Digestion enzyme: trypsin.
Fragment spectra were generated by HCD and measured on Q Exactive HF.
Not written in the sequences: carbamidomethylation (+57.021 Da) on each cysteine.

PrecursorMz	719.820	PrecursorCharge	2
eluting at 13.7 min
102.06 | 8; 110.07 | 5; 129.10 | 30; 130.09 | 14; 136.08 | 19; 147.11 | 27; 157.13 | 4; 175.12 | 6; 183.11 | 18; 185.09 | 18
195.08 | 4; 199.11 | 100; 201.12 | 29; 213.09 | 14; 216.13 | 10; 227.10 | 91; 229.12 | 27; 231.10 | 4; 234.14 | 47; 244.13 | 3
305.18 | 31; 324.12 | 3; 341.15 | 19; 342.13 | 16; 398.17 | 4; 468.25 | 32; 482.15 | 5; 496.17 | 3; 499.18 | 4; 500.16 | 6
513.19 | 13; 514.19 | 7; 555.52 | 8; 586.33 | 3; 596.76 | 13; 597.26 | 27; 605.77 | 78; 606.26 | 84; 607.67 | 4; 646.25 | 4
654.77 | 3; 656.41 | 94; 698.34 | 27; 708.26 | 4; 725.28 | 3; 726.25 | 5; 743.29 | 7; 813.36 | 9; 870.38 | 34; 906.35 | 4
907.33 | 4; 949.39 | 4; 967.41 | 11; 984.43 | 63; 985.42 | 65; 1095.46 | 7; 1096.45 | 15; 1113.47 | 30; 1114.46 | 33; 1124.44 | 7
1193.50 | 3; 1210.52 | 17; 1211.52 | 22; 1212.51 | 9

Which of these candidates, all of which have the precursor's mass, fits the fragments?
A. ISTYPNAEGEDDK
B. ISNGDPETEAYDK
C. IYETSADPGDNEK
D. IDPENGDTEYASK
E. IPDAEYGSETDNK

D = IDPENGDTEYASK.

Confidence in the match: very high
Identified fragments: 147.11: y1, 234.14: y2, 305.18: y3, 468.25: y4, 698.34: y6, 813.36: y7, 870.38: y8, 984.43: y9, 1113.47: y10, 1210.52: y11, 605.77: y11++, 229.12: b2, 129.10: y1-H2O, 130.09: y1-NH3, 216.13: y2-H2O, 967.41: y9-NH3, 1095.46: y10-H2O, 1096.45: y10-NH3, 1193.50: y11-NH3, 596.76: y11-H2O++, 597.26: y11-NH3++, 654.77: y12-NH3++, 201.12: a2, 185.09: int. DP-CO, 199.11: int. PE-CO, 213.09: int. DP, 227.10: int. PE, 231.10: int. TE, 324.12: int. DPE-H2O, 341.15: int. PEN, 342.13: int. DPE, 398.17: int. PENG, 513.19: int. PENGD, 102.06: Imm-E, 136.08: Imm-Y, 606.26: y11++ isotope, 1211.52: y11 isotope